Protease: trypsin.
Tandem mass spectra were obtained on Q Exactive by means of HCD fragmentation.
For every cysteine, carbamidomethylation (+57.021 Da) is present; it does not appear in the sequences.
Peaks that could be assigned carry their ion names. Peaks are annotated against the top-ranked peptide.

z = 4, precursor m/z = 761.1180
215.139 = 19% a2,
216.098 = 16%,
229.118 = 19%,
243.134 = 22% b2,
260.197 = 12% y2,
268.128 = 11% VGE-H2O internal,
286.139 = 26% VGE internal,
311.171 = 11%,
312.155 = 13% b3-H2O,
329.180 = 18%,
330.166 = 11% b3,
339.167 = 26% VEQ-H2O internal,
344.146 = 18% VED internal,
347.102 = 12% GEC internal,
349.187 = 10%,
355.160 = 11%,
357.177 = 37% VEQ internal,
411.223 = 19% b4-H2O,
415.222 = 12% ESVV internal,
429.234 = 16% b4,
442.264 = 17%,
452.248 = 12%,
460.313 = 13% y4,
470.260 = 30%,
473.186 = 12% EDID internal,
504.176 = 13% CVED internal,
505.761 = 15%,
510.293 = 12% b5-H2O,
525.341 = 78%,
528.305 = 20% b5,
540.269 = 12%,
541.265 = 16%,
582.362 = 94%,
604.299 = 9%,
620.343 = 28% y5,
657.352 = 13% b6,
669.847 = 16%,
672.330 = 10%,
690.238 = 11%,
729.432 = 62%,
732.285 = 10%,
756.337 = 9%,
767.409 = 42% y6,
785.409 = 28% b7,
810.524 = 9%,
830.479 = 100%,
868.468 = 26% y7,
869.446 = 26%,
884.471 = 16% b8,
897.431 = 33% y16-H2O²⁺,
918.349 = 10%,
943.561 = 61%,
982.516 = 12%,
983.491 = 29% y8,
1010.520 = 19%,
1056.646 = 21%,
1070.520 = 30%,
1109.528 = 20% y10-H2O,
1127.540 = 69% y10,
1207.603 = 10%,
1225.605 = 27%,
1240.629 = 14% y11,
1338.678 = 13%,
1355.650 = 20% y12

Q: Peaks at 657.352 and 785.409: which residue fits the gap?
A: The gap is 128.057, which matches glutamine (Q), residue mass 128.059.

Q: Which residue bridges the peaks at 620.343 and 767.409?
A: Gap: 147.066 | Match: phenylalanine (F) | Residue mass: 147.068

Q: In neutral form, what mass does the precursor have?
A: Neutral mass: 3040.443 Da; formula: (m/z − 1.00728) × 4.

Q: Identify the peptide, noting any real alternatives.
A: IESVVEQVGECVEDIDLGSDTFCSLIK
Certainty: 90%
Competing matches: none in contention

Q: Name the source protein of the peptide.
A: Uncharacterized protein (PSYICH_LOCUS2365, A0A9P0CK82), residues 69 to 95.

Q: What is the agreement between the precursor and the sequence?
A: Calculation gives m/z 761.1137, hence an error of +5.7 ppm.

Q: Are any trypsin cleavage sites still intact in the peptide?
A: Zero.

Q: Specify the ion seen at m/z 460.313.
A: It is y4 at m/z 460.313: the last 4 residues (SLIK), charge 1+.